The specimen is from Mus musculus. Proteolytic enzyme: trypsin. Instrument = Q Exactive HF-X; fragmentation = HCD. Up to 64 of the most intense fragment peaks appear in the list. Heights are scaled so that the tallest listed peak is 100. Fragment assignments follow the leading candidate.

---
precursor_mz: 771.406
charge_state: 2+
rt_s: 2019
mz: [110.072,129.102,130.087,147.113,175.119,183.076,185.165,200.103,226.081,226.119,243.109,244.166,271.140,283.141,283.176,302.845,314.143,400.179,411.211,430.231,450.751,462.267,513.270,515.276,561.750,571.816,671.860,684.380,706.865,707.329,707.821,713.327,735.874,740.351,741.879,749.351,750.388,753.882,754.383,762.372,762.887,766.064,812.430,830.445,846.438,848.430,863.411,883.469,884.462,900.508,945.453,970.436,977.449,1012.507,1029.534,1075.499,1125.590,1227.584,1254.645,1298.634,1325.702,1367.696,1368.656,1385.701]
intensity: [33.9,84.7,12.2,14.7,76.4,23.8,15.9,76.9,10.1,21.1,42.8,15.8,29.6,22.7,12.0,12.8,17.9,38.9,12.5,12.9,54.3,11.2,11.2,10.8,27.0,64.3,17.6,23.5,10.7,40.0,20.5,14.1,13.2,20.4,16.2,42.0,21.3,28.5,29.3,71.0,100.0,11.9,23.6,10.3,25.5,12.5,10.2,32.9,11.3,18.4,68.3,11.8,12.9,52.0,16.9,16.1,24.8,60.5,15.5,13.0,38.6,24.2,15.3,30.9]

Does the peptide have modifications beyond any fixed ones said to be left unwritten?
Modifications to report: none.

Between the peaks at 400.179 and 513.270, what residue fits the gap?
The interval measures 113.091 and matches leucine or isoleucine (L/I), residue mass 113.084.

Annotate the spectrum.
175.119 = y1, 900.508 = y7, 450.751 = y7 2+, 1029.534 = y8, 515.276 = y8 2+, 571.816 = y9 2+, 671.860 = y11 2+, 735.874 = y12 2+, 200.103 = b2, 271.140 = b3, 400.179 = b4, 513.270 = b5, 970.436 = b9, 1367.696 = b12, 684.380 = y5-NH3, 812.430 = y6-NH3, 883.469 = y7-NH3, 1012.507 = y8-NH3, 1125.590 = y9-NH3, 1254.645 = y10-NH3, 1325.702 = y11-NH3, 183.076 = b2-NH3, 762.887 = precursor-NH3 2+

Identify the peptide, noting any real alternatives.
AQAELEAQELQRR (prob. 99%)

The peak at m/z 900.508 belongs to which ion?
m/z 900.508 corresponds to y7, i.e. the last 7 residues (AQELQRR), charge 1+.

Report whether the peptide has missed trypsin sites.
1 left uncut: after R12.